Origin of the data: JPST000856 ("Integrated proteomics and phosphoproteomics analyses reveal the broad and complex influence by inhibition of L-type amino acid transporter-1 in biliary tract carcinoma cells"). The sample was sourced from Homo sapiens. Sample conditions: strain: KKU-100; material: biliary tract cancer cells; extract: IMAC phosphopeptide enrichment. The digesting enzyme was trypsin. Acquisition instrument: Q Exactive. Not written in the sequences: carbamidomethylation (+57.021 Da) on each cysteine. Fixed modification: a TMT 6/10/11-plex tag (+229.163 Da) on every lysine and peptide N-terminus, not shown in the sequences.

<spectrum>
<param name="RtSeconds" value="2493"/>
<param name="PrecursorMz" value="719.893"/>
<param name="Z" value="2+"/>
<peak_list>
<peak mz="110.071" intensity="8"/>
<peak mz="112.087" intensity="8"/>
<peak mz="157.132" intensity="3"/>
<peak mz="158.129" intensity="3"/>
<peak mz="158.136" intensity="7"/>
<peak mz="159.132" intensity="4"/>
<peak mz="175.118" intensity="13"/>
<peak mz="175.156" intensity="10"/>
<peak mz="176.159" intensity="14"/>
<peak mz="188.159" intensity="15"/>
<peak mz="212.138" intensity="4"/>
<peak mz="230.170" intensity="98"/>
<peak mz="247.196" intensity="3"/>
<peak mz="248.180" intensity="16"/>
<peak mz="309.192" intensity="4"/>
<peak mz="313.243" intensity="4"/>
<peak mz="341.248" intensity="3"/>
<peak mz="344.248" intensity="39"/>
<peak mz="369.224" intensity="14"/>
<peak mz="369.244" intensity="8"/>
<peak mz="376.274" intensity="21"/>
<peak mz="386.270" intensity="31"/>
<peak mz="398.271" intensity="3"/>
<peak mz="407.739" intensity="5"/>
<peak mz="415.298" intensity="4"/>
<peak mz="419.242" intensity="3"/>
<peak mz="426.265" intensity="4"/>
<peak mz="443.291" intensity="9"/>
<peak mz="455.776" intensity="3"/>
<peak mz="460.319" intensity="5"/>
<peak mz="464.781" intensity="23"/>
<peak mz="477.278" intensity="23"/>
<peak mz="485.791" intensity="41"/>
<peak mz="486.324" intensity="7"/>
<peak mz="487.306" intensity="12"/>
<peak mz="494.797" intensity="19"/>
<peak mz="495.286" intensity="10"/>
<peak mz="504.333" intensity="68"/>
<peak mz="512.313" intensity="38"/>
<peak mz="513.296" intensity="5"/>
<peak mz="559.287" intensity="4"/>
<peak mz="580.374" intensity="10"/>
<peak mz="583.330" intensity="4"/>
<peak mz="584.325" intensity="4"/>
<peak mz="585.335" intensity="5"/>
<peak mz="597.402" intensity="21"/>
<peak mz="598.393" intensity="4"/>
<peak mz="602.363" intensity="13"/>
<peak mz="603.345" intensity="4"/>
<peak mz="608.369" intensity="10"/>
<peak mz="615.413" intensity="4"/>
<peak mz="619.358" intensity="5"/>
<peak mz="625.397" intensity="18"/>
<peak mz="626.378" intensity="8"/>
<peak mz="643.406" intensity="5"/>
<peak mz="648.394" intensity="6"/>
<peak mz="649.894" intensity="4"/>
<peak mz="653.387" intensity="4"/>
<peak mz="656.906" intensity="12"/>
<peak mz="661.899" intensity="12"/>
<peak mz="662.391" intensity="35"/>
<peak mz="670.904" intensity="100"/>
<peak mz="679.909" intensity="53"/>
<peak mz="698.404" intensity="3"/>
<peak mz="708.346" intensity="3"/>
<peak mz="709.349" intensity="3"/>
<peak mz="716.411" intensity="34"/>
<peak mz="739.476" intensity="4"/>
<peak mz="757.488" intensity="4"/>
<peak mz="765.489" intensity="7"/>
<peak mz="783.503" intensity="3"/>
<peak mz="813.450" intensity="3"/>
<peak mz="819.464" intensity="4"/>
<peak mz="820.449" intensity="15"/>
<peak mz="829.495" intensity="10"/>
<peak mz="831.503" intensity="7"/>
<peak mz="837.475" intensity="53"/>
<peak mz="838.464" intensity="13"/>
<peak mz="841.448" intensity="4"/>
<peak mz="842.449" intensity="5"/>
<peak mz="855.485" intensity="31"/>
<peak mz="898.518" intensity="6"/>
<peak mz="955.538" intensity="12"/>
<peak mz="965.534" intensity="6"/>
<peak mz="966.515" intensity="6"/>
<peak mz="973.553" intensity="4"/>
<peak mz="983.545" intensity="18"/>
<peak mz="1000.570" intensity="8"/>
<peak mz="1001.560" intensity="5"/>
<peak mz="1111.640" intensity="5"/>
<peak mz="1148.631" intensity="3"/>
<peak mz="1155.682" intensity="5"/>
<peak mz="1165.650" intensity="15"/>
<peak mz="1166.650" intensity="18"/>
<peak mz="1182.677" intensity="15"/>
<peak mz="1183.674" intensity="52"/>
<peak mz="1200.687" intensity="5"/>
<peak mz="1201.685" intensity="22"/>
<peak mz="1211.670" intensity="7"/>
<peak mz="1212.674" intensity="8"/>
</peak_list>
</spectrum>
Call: RGS[Phospho]LPDQK
Estimated confidence: confident
Other possibilities: none
Modifications: phosphorylation on S3
Matched intensity: 40%
Bond coverage: 7 of 7
Taxon: Homo sapiens
Observed mass: 1437.771 Da
Order taken from the database: none
Fragment ions:
376.274 y1
504.333 y2
619.358 y3
716.411 y4
829.495 y5
386.270 b1
443.291 b2
486.324 y2-H2O
487.306 y2-NH3
698.404 y4-H2O
898.518 y6-H3PO4
955.538 y7-H3PO4
426.265 b2-NH3
512.313 b3-H3PO4
625.397 b4-H3PO4
837.475 b6-H3PO4
419.242 b6-H3PO4^2+
965.534 b7-H3PO4
415.298 a2
670.904 parent-H3PO4^2+
112.087 imm R-NH3
230.170 intact tag